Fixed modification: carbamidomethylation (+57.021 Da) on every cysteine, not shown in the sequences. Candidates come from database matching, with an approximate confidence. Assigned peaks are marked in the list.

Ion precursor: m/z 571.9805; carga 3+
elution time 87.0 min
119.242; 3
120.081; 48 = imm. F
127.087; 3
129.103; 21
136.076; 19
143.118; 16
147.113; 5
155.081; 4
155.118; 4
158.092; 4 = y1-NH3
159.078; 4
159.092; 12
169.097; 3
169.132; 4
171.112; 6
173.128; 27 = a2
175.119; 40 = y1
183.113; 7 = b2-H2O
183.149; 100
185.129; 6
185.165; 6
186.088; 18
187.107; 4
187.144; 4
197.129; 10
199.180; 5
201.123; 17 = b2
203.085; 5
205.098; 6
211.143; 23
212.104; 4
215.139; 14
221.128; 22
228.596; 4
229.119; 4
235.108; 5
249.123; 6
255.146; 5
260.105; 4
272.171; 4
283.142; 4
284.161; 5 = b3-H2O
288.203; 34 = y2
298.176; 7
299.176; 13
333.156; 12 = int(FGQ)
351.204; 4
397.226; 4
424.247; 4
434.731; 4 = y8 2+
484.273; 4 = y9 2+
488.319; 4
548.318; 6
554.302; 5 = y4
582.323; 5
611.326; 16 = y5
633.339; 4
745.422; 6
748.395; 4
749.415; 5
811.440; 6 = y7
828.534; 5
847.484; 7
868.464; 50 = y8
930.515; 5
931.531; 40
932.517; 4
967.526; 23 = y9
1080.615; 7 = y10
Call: LSTFGQLVGSIGHELR [99%]
PTMs: none
Calculated mass: 1712.9210 Da
Error: -0.8 ppm
Bond coverage: 9 of 15
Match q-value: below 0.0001
Source protein: histidine kinase (MXAN_4246, Q1D4K2)
Precursor neutral mass: 1712.920 Da

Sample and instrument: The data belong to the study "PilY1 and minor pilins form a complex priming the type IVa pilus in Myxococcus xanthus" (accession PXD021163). Species sampled: Myxococcus xanthus DK 1622. Cells lysed in 2% SLS at 95 °C, reduced (TCEP), alkylated (iodoacetamide), acetone precipitated, trypsin digested, C18 desalted; nanoLC C18 120 min gradient on Q Exactive Plus, data-dependent MS/MS, label-free quantification (iBAQ). Sample details: strain: DK1622 derivative. The protease used was trypsin.